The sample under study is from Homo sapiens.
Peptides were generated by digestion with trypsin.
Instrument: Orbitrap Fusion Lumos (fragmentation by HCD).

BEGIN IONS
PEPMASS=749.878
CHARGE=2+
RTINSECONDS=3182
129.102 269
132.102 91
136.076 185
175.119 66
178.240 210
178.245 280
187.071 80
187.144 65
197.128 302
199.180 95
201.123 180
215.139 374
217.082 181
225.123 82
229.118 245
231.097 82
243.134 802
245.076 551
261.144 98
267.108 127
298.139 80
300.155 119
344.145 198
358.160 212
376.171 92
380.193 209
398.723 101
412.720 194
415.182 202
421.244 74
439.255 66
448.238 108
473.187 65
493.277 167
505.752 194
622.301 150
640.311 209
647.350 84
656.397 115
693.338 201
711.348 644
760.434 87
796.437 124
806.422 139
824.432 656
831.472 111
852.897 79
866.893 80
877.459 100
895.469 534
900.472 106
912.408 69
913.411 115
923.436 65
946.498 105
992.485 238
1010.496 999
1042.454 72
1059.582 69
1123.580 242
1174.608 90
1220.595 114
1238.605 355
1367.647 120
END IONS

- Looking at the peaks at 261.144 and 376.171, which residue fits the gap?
  The spacing of 115.027 matches aspartate (D), whose residue mass is 115.027.

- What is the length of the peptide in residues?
  Length: 13 residues.

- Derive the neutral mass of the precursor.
  Neutral mass = 2 × (m/z − 1.00728) = 1497.741 Da.

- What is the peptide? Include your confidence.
  EHLLM(ox)ALADLDEL
Certainty: 99%

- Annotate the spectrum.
  y1+ 132.102; int AD 187.071; int DL-CO 201.123; int DE-CO 217.082; int DL 229.118; y2-H2O+ 243.134; int DE 245.076; y2+ 261.144; b2+ 267.108; int LAD 300.155; int DLD 344.145; y3-H2O+ 358.160; y3+ 376.171; b3+ 380.193; b7++ 412.720; int ADLD 415.182; b8++ 448.238; int DLDE 473.187; b4+ 493.277; b9++ 505.752; b5-H2O+ 622.301; b5+ 640.311; b6-CH4SO+ 647.350; b6-H2O+ 693.338; b6+ 711.348; b7-CH4SO+ 760.434; a7+ 796.437; b7-H2O+ 806.422; b7+ 824.432; b8-CH4SO+ 831.472; b8-H2O+ 877.459; b8+ 895.469; b9-CH4SO+ 946.498; b9-H2O+ 992.485; b9+ 1010.496; b10-CH4SO+ 1059.582; b10+ 1123.580; b11-CH4SO+ 1174.608; b11-H2O+ 1220.595; b11+ 1238.605; b12+ 1367.647

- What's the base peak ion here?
  m/z 1010.496 is identified as b9+, representing the first 9 residues (EHLLMALAD), charge 1+.

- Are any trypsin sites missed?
  The peptide contains none.